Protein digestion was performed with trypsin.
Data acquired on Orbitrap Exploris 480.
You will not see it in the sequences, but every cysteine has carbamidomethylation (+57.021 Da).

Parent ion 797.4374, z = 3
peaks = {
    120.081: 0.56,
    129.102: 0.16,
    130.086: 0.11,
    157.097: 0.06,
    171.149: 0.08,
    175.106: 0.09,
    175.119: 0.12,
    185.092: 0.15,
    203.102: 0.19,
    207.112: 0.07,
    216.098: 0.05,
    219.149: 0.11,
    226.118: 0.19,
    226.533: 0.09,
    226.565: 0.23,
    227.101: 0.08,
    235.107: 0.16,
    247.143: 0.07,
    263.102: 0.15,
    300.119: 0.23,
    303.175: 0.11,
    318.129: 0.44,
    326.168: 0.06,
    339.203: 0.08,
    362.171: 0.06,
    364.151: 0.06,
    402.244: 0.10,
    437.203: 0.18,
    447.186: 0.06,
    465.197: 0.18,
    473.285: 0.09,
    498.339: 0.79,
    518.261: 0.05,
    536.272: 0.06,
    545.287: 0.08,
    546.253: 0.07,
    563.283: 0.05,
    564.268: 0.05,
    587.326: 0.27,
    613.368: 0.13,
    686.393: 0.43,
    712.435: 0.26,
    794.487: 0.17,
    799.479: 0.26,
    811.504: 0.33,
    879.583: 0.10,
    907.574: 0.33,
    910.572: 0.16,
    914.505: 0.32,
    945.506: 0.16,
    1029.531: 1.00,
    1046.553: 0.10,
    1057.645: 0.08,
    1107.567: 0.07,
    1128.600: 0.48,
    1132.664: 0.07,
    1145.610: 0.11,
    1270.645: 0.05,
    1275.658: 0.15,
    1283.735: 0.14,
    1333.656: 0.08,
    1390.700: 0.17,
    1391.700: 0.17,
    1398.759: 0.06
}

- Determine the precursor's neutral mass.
  2389.290 Da, obtained as 3 × (m/z − 1.00728).

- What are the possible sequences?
  1) FSTNLSTLKDPQ(+0.98)FVVVDPLLR (0.98)

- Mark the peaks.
  175.119,y(1)
498.339,y(4)
613.368,y(5)
712.435,y(6)
811.504,y(7)
910.572,y(8)
1057.645,y(9)
1283.735,y(11)
1398.759,y(12)
914.505,y(16) 2+
235.107,b(2)
563.283,b(5)
1107.567,b(10)
1333.656,b(12)
546.253,b(5)-NH3
545.287,b(10)-H2O 2+
207.112,a(2)
326.168,internal-DPL
120.081,imm(F)